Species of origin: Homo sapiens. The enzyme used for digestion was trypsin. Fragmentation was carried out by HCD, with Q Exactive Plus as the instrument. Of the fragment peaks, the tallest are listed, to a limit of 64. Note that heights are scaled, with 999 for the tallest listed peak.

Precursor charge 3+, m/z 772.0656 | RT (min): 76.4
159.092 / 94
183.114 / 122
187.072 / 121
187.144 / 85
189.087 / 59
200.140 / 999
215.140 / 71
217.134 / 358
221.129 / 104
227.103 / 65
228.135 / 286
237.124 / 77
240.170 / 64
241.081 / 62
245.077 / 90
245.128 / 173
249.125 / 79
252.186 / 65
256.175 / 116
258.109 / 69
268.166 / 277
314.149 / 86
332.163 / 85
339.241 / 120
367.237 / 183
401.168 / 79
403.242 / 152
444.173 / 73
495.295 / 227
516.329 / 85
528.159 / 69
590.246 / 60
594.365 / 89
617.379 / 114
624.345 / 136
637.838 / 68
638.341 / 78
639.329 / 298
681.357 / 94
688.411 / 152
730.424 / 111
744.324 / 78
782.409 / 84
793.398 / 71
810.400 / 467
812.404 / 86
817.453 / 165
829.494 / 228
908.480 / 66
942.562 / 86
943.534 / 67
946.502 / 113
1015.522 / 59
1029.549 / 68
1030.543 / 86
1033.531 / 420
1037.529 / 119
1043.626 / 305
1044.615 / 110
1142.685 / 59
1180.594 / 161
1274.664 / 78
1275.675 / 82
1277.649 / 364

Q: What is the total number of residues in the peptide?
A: 21 residues long.

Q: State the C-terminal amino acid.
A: Lysine [K].

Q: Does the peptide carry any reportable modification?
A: Yes. To be listed: a heavy SILAC label on K21.

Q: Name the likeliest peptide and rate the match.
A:
* NLPGLVQEGEPFSEEATLFTK[Label:13C(6)15N(2)] | secure, 99%

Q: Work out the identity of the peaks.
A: a2 at 200.140, y9 at 1033.531, y11 at 1277.649, int(PF-CO) at 217.134, y11(2+) at 639.329, b2 at 228.135, int(LPG) at 268.166, b5 at 495.295, int(PGLV) at 367.237, int(PF) at 245.128, y7 at 817.453, y10 at 1180.594, y3 at 403.242, y6 at 688.411, int(EG) at 187.072, b10 at 1037.529, y2 at 256.175, y5 at 617.379, y8 at 946.502, int(FT-CO) at 221.129, b6 at 594.365, int(PFS-H2O) at 314.149, int(TL-CO) at 187.144, y4 at 516.329, int(PFS) at 332.163, int(FT) at 249.125, int(QEGE) at 444.173, int(TL) at 215.140, int(QE) at 258.109, b9 at 908.480, int(EP) at 227.103, int(PFSEE) at 590.246, y9-H2O at 1015.522

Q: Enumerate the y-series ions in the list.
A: y2, y3, y4, y5, y6, y7, y8, y9, y10 and y11.

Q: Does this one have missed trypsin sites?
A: Missed cleavages: none.

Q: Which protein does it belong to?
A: Staphylococcal nuclease domain-containing protein 1 (SND1, Q7KZF4), residues 566 to 586.